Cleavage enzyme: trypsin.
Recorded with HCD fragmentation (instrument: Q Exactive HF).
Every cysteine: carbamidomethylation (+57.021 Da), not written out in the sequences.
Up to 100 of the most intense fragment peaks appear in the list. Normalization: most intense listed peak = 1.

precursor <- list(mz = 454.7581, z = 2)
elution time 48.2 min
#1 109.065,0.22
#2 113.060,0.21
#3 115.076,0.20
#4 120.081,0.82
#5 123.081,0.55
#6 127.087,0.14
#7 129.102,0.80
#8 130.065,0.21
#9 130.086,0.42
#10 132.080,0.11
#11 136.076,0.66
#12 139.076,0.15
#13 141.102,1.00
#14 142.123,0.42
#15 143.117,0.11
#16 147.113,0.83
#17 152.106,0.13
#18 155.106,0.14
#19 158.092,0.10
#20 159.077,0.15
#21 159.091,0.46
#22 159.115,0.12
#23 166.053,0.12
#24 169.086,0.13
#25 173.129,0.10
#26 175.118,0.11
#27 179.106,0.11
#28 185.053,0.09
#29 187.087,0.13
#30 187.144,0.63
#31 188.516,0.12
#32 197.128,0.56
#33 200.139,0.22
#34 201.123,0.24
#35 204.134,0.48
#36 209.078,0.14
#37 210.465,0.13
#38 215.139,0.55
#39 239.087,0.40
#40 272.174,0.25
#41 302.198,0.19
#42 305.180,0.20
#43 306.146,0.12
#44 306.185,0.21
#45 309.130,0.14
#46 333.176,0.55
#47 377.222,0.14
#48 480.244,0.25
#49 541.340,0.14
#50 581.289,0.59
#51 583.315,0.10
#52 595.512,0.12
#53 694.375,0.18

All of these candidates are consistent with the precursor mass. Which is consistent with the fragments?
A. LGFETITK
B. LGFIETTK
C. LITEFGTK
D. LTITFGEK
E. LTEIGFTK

D

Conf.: 99%
Fragment ions:
- y1, 147.113
- y3, 333.176
- y4, 480.244
- y5, 581.289
- y6, 694.375
- b2, 215.139
- y1-H2O, 129.102
- y1-NH3, 130.086
- b2-H2O, 197.128
- a2, 187.144
- TFG internal, 306.146
- Imm-F, 120.081